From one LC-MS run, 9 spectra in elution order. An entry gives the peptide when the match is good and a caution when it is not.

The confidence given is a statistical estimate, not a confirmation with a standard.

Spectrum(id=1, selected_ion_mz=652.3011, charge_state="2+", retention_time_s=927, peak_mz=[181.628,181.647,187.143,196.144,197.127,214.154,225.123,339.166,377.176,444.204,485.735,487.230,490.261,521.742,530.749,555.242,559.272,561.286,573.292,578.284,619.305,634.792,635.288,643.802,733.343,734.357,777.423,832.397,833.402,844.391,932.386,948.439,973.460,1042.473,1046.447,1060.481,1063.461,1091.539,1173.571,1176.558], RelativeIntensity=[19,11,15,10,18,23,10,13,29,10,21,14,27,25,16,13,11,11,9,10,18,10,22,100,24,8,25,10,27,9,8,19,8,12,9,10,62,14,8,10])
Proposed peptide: no peptide assigned

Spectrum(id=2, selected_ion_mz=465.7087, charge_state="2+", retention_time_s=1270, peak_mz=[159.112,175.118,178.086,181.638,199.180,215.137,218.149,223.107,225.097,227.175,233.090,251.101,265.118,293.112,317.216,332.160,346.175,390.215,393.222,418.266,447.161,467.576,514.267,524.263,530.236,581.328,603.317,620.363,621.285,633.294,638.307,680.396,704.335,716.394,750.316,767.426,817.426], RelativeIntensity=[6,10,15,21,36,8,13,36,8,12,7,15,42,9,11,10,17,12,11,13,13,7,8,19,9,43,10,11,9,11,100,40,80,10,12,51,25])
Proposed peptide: YENMAFR [80%]
Ion assignments: y(1) 175.118; a(2) 265.118; b(2) 293.112; y(3) 393.222; y(4) 524.263; y(5) 638.307; y(6)-17 750.316
Likely co-fragmented peptide: YSVYTVAK/2 at m/z 465.75, with y(2) 218.149; b(2) 251.101; y(3) 317.216; y(4) 418.266; y(5) 581.328; y(6) 680.396; y(7) 767.426

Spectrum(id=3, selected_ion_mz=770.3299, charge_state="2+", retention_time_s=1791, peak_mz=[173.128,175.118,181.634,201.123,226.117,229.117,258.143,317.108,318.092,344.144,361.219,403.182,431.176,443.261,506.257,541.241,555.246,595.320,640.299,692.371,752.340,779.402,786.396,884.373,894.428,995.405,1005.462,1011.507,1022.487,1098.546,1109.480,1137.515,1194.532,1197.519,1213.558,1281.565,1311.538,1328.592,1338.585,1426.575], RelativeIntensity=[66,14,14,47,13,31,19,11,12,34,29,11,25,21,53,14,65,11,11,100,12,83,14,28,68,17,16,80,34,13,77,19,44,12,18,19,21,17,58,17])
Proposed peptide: no peptide assigned
Part of the spectrum fits: SLGSGDQDSPSFSVR/2 at m/z 769.86, with y(1) 175.118; b(2) 201.123; b(3) 258.143; y(3) 361.219; y(5) 595.320; y(6) 692.371; y(7) 779.402; y(8) 894.428; y(9) 1022.487; y(10) 1137.515; y(11) 1194.532; y(12) 1281.565; y(13) 1338.585

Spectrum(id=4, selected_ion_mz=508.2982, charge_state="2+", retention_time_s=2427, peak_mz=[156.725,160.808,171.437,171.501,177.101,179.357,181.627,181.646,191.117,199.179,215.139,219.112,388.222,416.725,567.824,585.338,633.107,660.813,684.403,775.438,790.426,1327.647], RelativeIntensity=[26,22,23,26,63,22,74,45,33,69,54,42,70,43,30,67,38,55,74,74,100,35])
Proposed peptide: FAIVAEPLR [80%]
Ion assignments: a(2) 191.117; b(2) 219.112; y(5) 585.338; y(6) 684.403

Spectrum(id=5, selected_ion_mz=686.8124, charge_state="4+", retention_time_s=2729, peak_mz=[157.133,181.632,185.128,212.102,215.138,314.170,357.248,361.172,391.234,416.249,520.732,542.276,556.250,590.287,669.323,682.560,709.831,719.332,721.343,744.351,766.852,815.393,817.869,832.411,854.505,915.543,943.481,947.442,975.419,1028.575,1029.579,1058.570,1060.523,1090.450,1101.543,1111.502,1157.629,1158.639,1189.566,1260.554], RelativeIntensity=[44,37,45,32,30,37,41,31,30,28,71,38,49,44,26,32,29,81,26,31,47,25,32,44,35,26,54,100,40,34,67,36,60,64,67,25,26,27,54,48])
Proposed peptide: no confident match

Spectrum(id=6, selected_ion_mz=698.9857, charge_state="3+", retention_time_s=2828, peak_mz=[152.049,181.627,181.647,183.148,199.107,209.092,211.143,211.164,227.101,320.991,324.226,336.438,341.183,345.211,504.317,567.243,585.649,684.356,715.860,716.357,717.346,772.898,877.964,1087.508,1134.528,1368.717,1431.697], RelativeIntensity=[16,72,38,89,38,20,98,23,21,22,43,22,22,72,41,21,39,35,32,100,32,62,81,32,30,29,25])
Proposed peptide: unassigned

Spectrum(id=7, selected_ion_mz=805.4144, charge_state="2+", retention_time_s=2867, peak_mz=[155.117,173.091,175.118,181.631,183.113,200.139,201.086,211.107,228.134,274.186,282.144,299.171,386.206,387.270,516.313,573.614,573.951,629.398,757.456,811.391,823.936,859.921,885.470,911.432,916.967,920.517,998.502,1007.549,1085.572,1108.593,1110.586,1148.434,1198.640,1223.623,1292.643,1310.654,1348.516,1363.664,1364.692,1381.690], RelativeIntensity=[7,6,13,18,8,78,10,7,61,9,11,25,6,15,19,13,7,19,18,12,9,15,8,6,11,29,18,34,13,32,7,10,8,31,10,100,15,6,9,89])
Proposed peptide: none found

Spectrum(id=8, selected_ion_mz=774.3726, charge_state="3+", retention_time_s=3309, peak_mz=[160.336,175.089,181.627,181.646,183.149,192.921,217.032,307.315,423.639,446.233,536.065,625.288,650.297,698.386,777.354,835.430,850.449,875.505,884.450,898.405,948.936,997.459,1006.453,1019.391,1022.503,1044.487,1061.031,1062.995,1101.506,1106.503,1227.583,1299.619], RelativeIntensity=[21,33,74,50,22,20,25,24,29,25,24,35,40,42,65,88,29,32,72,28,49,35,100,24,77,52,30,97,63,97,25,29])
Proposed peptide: AMIQIHGVGDPTGC(+57.02)GEGFSFLK [90%]
Intensity explained: 38%
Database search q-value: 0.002
Protein: Transcription initiation factor TFIID subunit 1 (TAF1, P46677)
Taxon: Saccharomyces cerevisiae
Ion assignments: a(2) 175.089; y(12)^2 650.297; y(6) 698.386; y(15)-17^2 777.354; b(8) 850.449; y(8) 884.450; b(19)-18^2 948.936; b(10) 1022.503; y(9) 1044.487; y(10) 1101.506; y(12) 1299.619

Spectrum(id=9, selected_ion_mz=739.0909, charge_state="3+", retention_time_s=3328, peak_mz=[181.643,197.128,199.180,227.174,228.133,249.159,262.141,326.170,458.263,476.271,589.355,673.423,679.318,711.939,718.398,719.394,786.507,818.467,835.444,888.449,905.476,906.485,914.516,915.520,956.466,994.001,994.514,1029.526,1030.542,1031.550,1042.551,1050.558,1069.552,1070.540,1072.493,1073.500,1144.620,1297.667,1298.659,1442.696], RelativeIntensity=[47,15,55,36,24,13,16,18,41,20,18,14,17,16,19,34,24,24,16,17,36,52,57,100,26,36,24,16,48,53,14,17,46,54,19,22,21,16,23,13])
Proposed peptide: unidentified

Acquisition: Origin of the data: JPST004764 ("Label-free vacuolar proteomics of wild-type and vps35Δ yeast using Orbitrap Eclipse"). The sample was taken from Saccharomyces cerevisiae. Conditions of this sample: strain: BY4741; material: isolated vacuoles; genotype: vps35 deletion; time: stationary phase. Digestion of the proteins employed trypsin. Acquisition details: instrument Orbitrap Eclipse, fragmentation HCD.